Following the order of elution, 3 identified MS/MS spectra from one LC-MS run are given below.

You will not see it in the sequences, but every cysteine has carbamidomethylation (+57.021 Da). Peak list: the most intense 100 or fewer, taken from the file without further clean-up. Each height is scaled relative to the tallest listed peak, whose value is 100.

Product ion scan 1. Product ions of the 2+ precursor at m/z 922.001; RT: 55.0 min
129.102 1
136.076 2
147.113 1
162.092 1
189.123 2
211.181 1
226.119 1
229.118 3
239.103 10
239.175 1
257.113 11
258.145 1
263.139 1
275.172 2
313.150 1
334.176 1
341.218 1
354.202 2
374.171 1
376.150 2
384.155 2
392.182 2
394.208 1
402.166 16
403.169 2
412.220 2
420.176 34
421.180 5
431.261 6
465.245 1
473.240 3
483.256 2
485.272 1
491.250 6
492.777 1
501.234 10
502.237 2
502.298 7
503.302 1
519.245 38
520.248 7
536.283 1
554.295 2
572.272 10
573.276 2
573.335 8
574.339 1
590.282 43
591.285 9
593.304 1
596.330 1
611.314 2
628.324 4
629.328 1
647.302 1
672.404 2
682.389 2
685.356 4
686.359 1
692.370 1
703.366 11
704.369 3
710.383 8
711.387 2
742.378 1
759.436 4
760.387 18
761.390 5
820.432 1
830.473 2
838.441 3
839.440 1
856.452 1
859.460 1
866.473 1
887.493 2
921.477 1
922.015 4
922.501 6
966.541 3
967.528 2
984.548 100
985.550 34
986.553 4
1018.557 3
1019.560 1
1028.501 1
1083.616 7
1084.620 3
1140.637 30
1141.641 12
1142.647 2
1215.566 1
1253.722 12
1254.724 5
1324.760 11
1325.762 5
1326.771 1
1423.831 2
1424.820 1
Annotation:
- 984.548: y11
- 590.282: b5
- 519.245: b4
- 420.176: b3
- 985.550: y11 iso1
- 1140.637: y13
- 760.387: b7
- 402.166: b3-H2O
- 1253.722: y14
- 1141.641: y13 iso1
- 1324.760: y15
- 703.366: b6
- 257.113: b2
- 501.234: b4-H2O
- 572.272: b5-H2O
- 239.103: b2-H2O
- 591.285: b5 iso1
- 573.335: y6
- 1083.616: y12
- 520.248: b4 iso1
- 502.298: y5
- 431.261: y4
- 491.250: a4
- 1254.724: y14 iso1
- 1325.762: y15 iso1
- 761.390: b7 iso1
- 421.180: b3 iso1
- 986.553: y11 iso2
- 685.356: b6-H2O
- 759.436: y8
- 704.369: b6 iso1
- 1084.620: y12 iso1
- 229.118: a2
- 966.541: y11-H2O
- 403.169: b3-H2O iso1
- 136.076: Imm-Y
- 1423.831: y16
- 887.493: y10
- 573.276: b5-H2O iso1
- 392.182: a3
- 672.404: y7
- 483.256: internal-PGASVA
- 275.172: y2
- 502.237: b4-H2O iso1
- 830.473: y9
- 1142.647: y13 iso2
- 412.220: internal-PGASV
- 967.528: y11-NH3
- 258.145: y2-NH3
- 859.460: b8
- 574.339: y6 iso1
- 492.777: y11++
- 341.218: internal-VALG
- 334.176: internal-YVA
- 503.302: y5 iso1
- 129.102: y1-H2O
- 686.359: b6-H2O iso1
- 742.378: b7-H2O
- 313.150: internal-PGAS
- 263.139: internal-YV
- 485.272: y5-NH3
- 147.113: y1
- 226.119: internal-PGA
- 1326.771: y15 iso2
Interpretation: (+26.02)-ETYVALGVPGASVAAGVQK, probability 0.90
Calculated mass: 1841.9887 Da; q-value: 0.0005; Protein: C-phycocyanin beta subunit (cpcB, Q54714); Neutral mass: 1841.987 Da; Residues whose order the peaks leave open: E1-T2, G16-V17

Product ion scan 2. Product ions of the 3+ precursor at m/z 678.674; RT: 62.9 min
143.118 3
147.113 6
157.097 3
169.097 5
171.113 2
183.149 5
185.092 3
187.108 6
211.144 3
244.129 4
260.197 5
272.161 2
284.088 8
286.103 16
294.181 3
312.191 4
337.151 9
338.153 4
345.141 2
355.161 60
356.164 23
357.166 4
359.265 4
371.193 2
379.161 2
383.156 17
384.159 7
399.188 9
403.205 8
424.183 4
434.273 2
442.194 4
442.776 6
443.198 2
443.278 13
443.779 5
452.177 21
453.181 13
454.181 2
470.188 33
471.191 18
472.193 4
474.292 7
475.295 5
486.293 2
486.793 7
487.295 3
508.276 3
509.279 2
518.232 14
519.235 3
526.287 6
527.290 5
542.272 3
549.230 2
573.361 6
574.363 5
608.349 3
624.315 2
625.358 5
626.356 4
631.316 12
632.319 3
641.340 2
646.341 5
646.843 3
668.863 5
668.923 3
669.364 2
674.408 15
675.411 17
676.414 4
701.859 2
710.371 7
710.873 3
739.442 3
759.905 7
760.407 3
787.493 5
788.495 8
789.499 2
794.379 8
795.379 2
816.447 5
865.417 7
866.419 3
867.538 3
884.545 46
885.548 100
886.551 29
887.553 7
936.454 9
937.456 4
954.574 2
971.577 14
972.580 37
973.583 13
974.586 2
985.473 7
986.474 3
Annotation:
- 518.232: y4
- 631.316: y5
- 936.454: y8
- 403.205: y3
- 794.379: y6
- 865.417: y7
- 985.473: b9
- 937.456: y8 iso1
- 632.319: y5 iso1
- 866.419: y7 iso1
- 542.272: b5
- 519.235: y4 iso1
- 143.118: a2
- 986.474: b9 iso1
- 641.340: b6
- 795.379: y6 iso1
- 171.113: b2
- 624.315: b6-NH3
Interpretation: AVANWVTQDIAAYLN(+0.98)NNR, probability 0.85
Chemical formula: C89H136N26O29; Calculated mass: 2032.9967 Da; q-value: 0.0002; Protein: Aspartyl/glutamyl-tRNA(Asn/Gln) amidotransferase subunit B (gatB, P74215); Neutral mass: 2033.000 Da; Residues whose order the peaks leave open: A1-V2, A3-W5, T7-D9, N16-R18

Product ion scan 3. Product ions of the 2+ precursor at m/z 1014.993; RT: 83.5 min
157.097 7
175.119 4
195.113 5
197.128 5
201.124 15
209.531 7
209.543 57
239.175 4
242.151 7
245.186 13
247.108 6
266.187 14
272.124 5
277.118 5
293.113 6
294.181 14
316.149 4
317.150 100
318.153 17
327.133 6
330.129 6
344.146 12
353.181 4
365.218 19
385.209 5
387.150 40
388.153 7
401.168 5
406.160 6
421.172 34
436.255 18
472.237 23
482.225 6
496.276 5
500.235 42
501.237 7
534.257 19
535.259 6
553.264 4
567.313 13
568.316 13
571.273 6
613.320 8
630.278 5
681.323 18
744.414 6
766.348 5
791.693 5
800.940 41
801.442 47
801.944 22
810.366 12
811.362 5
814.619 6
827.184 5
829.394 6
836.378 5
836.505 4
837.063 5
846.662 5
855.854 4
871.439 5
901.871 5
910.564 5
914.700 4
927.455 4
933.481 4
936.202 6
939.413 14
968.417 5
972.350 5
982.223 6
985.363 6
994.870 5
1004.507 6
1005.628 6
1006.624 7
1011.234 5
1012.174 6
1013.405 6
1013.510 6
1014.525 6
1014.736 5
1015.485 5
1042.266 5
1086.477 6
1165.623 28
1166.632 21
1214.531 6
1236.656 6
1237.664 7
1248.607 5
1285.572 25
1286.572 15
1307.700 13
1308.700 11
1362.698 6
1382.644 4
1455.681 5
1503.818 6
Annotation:
- 421.172: b3
- 1285.572: b10
- 534.257: b4
- 681.323: b5
- 1286.572: b10 iso1
- 939.413: b7
- 245.186: y2
- 810.366: b6
- 613.320: y6-H2O
- 1086.477: b8
- 293.113: b2
- 744.414: y7
- 1214.531: b9
- 535.259: b4 iso1
- 1455.681: b12
Interpretation: YEQLFEEFQALGVDDII, probability 0.99
Chemical formula: C94H137N19O31; Calculated mass: 2027.9728 Da; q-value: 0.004; Protein: Peroxiredoxin sll1621 (sll1621, P73728); Neutral mass: 2027.971 Da; Residues whose order the peaks leave open: Y1-E2, L11-G12, V13-D15

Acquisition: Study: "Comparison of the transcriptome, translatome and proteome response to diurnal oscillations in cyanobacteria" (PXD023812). The sample originates from Synechocystis sp. PCC 6803 substr. GT-I. Experimental condition: strain: PCC 6803 substrain GT-I; material: cells; medium: BG-11; setting: turbidostat photobioreactor, artificial day-night light regime, 7% CO2. Enzyme: trypsin. Measured on Q Exactive HF (HCD).